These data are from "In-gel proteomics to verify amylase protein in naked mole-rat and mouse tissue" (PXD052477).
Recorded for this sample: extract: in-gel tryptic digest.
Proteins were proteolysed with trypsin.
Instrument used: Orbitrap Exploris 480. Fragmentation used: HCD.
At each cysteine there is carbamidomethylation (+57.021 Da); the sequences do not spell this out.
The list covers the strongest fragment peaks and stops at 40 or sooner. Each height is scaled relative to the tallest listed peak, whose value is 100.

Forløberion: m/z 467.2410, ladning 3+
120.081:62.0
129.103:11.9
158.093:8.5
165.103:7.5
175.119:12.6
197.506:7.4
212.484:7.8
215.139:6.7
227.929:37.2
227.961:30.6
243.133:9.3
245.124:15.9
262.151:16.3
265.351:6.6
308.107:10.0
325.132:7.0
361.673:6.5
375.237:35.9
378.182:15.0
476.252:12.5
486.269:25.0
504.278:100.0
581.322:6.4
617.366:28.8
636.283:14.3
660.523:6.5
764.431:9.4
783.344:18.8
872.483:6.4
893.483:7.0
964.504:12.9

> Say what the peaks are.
[(120.081, "Imm-F"), (158.093, "y1-NH3"), (175.119, "y1"), (215.139, "internal IE-CO"), (243.133, "internal IE"), (245.124, "y2-NH3"), (262.151, "y2"), (308.107, "b2"), (375.237, "y3"), (476.252, "internal KAEF"), (486.269, "y4-H2O"), (504.278, "y4"), (617.366, "y5"), (636.283, "b5"), (764.431, "y6"), (783.344, "b6"), (964.504, "y8")]

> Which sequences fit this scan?
- FCKAEFIEISR | almost certain

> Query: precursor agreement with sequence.
The computed m/z is 467.2395; the error is therefore +3.3 ppm.